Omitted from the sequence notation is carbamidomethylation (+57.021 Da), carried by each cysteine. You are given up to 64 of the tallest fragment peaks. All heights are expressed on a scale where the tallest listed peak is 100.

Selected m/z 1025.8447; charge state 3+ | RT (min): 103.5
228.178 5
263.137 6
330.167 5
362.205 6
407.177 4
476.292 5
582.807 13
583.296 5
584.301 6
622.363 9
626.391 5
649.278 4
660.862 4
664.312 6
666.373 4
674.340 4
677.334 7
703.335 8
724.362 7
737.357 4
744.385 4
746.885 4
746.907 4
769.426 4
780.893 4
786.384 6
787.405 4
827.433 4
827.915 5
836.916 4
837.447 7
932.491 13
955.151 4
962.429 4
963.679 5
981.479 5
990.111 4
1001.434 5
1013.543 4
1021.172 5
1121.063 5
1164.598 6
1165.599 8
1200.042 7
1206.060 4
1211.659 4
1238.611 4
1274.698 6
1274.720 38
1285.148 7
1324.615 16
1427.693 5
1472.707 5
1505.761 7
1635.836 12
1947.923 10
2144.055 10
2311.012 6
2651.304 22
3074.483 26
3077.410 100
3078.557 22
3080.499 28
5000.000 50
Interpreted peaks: 724.362 = y6, 837.447 = y7, 1164.598 = y10, 582.807 = y10^2, 1324.615 = y11, 2144.055 = y18, 263.137 = b2, 362.205 = b3, 622.363 = b5, 769.426 = b6, 932.491 = b7, 1505.761 = b12, 703.335 = y12-H2O^2
Best candidate: YVVLFFYPLDFTFVCPTEIISFSDR (prob. 90%)
PTMs: only the fixed ones | Chemical formula: C150H211N29O39S | Calculated mass: 3074.5140 Da | Bonds covered: 10 of 24 | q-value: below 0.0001 | Stretches of unproven order: Y1-V2, L4-F5, P8-T12, F13-V14, P16-E18, I20-R25

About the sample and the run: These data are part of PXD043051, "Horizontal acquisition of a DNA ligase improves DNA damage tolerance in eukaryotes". The sample was sourced from Adineta vaga. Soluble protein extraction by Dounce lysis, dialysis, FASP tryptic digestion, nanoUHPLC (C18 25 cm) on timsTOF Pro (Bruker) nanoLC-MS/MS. Sample details: material: whole animal soluble protein extract. The proteins had been digested by trypsin. Spectra from timsTOF Pro.